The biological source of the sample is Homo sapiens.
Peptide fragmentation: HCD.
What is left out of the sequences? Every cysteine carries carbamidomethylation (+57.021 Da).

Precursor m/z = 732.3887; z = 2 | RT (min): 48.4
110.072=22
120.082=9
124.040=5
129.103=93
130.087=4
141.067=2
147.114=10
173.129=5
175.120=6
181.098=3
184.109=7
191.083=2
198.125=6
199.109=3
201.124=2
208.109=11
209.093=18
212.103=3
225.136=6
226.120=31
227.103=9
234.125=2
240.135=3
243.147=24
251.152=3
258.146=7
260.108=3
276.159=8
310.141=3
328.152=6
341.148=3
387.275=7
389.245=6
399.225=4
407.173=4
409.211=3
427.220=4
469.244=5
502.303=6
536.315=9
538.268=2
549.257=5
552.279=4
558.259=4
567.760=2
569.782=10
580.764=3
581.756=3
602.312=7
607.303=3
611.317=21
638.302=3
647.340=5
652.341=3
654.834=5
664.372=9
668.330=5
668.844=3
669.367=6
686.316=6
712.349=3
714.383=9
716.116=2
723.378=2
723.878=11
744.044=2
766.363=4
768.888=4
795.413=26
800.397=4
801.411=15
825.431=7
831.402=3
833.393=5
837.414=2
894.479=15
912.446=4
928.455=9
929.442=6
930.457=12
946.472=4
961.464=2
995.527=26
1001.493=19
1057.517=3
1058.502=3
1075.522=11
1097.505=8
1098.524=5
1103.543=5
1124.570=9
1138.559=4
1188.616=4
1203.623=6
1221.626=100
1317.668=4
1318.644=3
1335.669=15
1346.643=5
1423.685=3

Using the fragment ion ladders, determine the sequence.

A precursor at m/z 732.3887 with charge 2+ means a neutral mass of 1462.763 Da.

y series | from C-terminus | start H2O + H+ (19.018):
y1 147.114: +128.096 = K
y2 276.159: +129.045 = E
y3 389.245: +113.086 = L/I
y4 536.315: +147.070 = F
y5 664.372: +128.057 = Q
y6 795.413: +131.041 = M
y7 894.479: +99.066 = V
y8 995.527: +101.048 = T
y9 1124.570: +129.043 = E
y10 1221.626: +97.056 = P
y11 1335.669: +114.043 = N
From the last y ion to the intact peptide (MH+): 128.10 = K

b ions, from the N-terminus, starting at a proton (1.007):
b2 243.147: +242.140 = a gap that could be E + L/I, or K + N
b4 469.244: +226.097 = a gap that could be E + P
b6 669.367: +200.123 = a gap that could be L/I + S, or T + V
b7 800.397: +131.030 = M
b8 928.455: +128.058 = Q
b9 1075.522: +147.067 = F
b10 1188.616: +113.094 = L/I
b11 1317.668: +129.052 = E
The last b ion falls 128.09 short of MH+ minus water, which corresponds to K

The matching peptide is KNPETVMQFLEK; 1462.749 Da is its calculated mass. Telling L from I takes more than these masses.

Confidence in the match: very high, 99%
Peak identities:
immonium F	120.082
y1-H2O	129.103
y1-NH3	130.087
y1	147.114
int. TV-CO	173.129
int. NP-CO	184.109
int. PE-CO	199.109
int. TV	201.124
int. PE-H2O	209.093
int. NP	212.103
b2-H2O	225.136
b2-NH3	226.120
int. PE	227.103
b2	243.147
y2-H2O	258.146
int. MQ	260.108
y2	276.159
int. PET-H2O	310.141
int. PET	328.152
int. NPE	341.148
y3	389.245
int. PETV	427.220
b4	469.244
y4	536.315
b9++	538.268
b5-H2O	552.279
int. PETVM	558.259
y10-H2O++	602.312
y10++	611.317
y5-NH3	647.340
b6-NH3	652.341
y5	664.372
y11++	668.330
b6	669.367
p-H2O++	723.378
p-NH3++	723.878
y6	795.413
b7	800.397
y7	894.479
b8	928.455
y8	995.527
b9-H2O	1057.517
b9-NH3	1058.502
b9	1075.522
y9	1124.570
b10	1188.616
y10-H2O	1203.623
y10	1221.626
b11	1317.668
y11-NH3	1318.644
y11	1335.669